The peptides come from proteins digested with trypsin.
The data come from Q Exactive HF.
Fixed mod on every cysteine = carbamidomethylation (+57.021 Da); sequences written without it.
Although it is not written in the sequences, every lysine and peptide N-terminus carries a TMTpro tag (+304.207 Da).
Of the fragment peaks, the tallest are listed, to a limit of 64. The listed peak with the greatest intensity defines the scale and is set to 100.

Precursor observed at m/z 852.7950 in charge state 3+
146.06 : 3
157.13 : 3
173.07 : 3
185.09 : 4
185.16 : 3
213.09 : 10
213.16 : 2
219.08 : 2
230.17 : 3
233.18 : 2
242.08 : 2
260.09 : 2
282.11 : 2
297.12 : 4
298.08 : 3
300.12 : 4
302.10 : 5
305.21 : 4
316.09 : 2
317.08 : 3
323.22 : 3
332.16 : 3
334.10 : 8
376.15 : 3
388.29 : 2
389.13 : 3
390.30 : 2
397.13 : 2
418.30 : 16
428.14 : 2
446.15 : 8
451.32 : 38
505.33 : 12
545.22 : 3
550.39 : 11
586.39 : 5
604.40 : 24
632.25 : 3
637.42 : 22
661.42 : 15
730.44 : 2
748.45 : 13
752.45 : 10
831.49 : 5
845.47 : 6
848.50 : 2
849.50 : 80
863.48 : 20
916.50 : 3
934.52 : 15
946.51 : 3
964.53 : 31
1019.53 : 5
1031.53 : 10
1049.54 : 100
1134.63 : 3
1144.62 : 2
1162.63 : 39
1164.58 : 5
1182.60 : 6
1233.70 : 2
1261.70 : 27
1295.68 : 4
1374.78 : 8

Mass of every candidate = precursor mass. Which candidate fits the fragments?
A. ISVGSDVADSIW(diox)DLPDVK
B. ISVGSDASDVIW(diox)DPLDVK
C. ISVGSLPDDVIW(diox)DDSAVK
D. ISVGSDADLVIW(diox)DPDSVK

Answer: D (ISVGSDADLVIW(diox)DPDSVK). b and y ions that find a matching peak: 8 for A, 9 for B, 7 for C and 19 for D.

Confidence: strong, 90%
Fragment assignments: 1049.54 b8, 849.50 y5, 1162.63 b9, 451.32 y1, 964.53 y6, 1261.70 b10, 604.40 b3, 637.42 y3, 863.48 b6, 418.30 b1, 661.42 b4, 934.52 b7, 748.45 b5, 505.33 b2, 550.39 y2, 1031.53 b8-H2O, 752.45 y4, 213.09 internal DP, 1374.78 b11, 334.10 internal W(diox)D, 1182.60 y7, 845.47 b6-H2O, 1164.58 y7-H2O, 586.39 b3-H2O, 302.10 internal DAD, 831.49 y5-H2O, 1295.68 y8, 185.09 internal DP-CO, 305.21 tag ion, 300.12 internal PDS, 1134.63 a9, 185.16 internal LV-CO, 389.13 internal SDAD, 916.50 b7-H2O, 946.51 y6-H2O, 332.16 internal IW(diox), 1233.70 a10, 730.44 b5-H2O, 242.08 internal GSD-H2O, 260.09 internal GSD, 282.11 internal PDS-H2O, 390.30 a1, 1144.62 b9-H2O, 213.16 internal LV